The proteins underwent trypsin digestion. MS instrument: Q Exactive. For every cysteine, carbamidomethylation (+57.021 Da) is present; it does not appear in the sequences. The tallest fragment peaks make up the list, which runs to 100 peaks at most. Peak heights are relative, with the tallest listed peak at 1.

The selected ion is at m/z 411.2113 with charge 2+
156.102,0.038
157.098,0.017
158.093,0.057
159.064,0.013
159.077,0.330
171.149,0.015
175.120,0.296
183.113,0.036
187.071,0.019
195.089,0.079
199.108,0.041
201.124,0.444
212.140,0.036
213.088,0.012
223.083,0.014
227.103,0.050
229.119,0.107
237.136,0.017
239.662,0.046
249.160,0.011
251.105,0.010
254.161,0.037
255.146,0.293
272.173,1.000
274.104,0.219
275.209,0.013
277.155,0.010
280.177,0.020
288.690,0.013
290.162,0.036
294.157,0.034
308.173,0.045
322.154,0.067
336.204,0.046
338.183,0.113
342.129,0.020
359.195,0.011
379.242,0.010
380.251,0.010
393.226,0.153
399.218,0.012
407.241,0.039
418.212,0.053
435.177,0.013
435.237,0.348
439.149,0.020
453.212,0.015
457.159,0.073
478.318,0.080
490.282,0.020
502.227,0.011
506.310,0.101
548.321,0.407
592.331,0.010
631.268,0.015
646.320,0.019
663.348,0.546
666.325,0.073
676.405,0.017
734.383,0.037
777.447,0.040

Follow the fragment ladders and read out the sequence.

Precursor m/z 411.2113 at 2+ works out to 820.408 Da neutral mass.

y series, reading in from the C-terminus, initial value water plus a proton (19.018):
y1 175.120: +156.102 = R
y2 272.173: +97.053 = P
y3 435.237: +163.064 = Y
y4 548.321: +113.084 = L/I
y5 663.348: +115.027 = D
y6 734.383: +71.035 = A
The last y ion falls 87.03 short of MH+, which corresponds to S

b-ion series, N-terminus onward, starting at 1.007 (a proton):
b2 159.077: +158.070 = perhaps A + S, or G + T (order unknown)
b3 274.104: +115.027 = D

It matches SADIYPR, which is 820.408 Da by calculation. The masses do not tell L from I, so that choice is not read from the ladders.

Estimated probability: 0.99
Interpreted peaks:
158.093	y1-NH3
159.077	b2
175.120	y1
187.071	internal AD
201.124	internal DI-CO
229.119	internal DI
249.160	internal IY-CO
254.161	y2-H2O
255.146	y2-NH3
272.173	y2
274.104	b3
277.155	internal IY
418.212	y3-NH3
435.237	y3
548.321	y4
646.320	y5-NH3
663.348	y5
734.383	y6
Likely also present: VVHGIPEDDPR/3 at m/z 411.88, with b3 336.204, b4 393.226, y4 502.227, b5 506.310, y5 631.268